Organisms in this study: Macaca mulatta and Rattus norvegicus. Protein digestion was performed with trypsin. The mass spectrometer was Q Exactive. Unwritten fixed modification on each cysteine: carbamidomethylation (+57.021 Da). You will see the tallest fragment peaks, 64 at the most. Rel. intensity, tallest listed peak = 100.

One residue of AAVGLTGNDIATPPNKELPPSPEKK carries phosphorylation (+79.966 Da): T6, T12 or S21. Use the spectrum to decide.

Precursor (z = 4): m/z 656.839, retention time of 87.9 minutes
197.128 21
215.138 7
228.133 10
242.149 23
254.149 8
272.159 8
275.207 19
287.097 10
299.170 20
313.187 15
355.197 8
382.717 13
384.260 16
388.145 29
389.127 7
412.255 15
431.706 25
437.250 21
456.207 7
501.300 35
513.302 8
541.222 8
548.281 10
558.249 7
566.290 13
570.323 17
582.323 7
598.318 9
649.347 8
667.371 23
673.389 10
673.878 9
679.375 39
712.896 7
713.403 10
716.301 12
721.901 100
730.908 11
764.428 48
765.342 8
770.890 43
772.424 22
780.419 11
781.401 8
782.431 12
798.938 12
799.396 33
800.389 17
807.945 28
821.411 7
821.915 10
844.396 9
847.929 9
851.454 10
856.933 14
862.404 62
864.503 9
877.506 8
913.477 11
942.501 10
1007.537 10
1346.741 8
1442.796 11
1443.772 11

Checked against y(7)++ at 431.706, y(13)++ at 770.890 and y(7) at 862.404: S21 fits, no fit for T12. The assignment to S21 agrees with y(13)++ at 770.890, b(9) at 799.396 and y(7) at 862.404, while the assignment to T6 does not. AAVGLTGNDIATPPNKELPPS[Phospho]PEKK, modified at S21.

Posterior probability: 0.99
Assigned peaks: 721.901 is y(13)-H3PO4++, 862.404 is y(7), 764.428 is y(7)-H3PO4, 770.890 is y(13)++, 679.375 is PPNKEL internal, 501.300 is y(4), 799.396 is b(9), 388.145 is TGND internal, 807.945 is y(15)-H3PO4++, 431.706 is y(7)++, 667.371 is y(6)-H3PO4, 242.149 is b(3), 772.424 is y(14)-H3PO4++, 437.250 is PPNK internal, 197.128 is LT-H2O internal, 299.170 is b(4), 275.207 is y(2), 570.323 is b(7), 384.260 is a(5), 412.255 is b(5), 856.933 is y(15)++, 382.717 is y(7)-H3PO4++, 566.290 is PPNKE internal, 716.301 is PPS[Phospho]PEK internal, 1442.796 is y(13)-H3PO4, 913.477 is y(16)++, 1007.537 is y(19)-H3PO4++, 228.133 is AVG internal, 821.915 is y(14)++ 13C, 287.097 is GND internal, 844.396 is y(7)-H2O, 847.929 is y(15)-H2O++, 272.159 is GLT internal, 877.506 is y(8)-H3PO4, 513.302 is b(6), 254.149 is GLT-H2O internal, 355.197 is PEK internal, 821.411 is y(14)++, 215.138 is LT internal, 582.323 is PNKEL internal